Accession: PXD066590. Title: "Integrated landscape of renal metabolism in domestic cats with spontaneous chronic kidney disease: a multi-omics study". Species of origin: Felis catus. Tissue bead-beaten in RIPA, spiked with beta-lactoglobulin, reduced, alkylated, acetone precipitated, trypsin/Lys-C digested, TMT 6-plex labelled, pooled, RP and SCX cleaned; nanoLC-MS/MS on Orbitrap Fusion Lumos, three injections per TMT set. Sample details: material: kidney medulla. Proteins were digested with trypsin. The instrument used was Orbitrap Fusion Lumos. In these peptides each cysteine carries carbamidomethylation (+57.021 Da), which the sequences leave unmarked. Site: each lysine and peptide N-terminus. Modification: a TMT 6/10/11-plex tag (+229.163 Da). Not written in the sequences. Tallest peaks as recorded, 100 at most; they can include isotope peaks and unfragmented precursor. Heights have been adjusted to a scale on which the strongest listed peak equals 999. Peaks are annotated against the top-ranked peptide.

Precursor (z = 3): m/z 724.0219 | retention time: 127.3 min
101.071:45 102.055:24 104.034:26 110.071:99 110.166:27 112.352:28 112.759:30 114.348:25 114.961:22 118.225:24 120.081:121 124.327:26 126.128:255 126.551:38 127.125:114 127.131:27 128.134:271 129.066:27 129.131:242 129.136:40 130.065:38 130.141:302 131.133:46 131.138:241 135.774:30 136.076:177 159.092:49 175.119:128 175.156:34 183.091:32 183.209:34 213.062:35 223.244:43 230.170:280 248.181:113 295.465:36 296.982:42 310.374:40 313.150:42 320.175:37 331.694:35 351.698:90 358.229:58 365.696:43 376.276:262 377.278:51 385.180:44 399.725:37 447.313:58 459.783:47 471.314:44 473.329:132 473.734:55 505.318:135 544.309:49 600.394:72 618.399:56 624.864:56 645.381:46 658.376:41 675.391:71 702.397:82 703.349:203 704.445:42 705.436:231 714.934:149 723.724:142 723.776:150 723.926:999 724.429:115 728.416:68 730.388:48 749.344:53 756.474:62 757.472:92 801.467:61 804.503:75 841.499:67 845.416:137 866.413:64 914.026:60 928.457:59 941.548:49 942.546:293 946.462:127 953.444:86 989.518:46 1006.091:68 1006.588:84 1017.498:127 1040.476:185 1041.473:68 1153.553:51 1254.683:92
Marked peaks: 101.07 immonium Q; 126.13 reporter ion; 127.13 reporter ion; 127.13 reporter ion; 128.13 reporter ion; 129.13 reporter ion; 129.14 reporter ion; 130.14 reporter ion; 131.13 reporter ion; 131.14 reporter ion; 136.08 immonium Y; 159.09 immonium W; 175.12 y1; 230.17 tag ion; 358.23 b1; 544.31 b2; 702.40 a3; 703.35 y6; 730.39 b3; 845.42 b4; 866.41 y7; 928.46 b5-H2O; 946.46 b5; 953.44 y8; 1017.50 b6; 1040.48 y9; 1041.47 y9 isotope; 1153.55 y10
Sequences that fit:
1. QWWDTALSSYGQQSQR	99%
Elemental formula: C93[13C]4H141N26[15N]O30; Theoretical neutral mass: 2169.0442 Da; Mass error: -0.2 ppm; Bond coverage: 11 of 15; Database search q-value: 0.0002; Protein: Barttin CLCNK type accessory subunit beta (BSND, A0ABI7ZR43); Location: 255-270; Taxon: Felis catus; Neutral mass: 2169.044 Da; Stretches of unproven order: G11-Q15
Probably mixed in: IQEQLTPSQIVSLEK, charge 3, m/z 724.43; its peaks: 376.28 y1; 471.31 b2; 505.32 y2; 618.40 y3; 705.44 y4; 728.42 b4; 804.50 y5; 841.50 b5; 942.55 b6; 1254.68 b9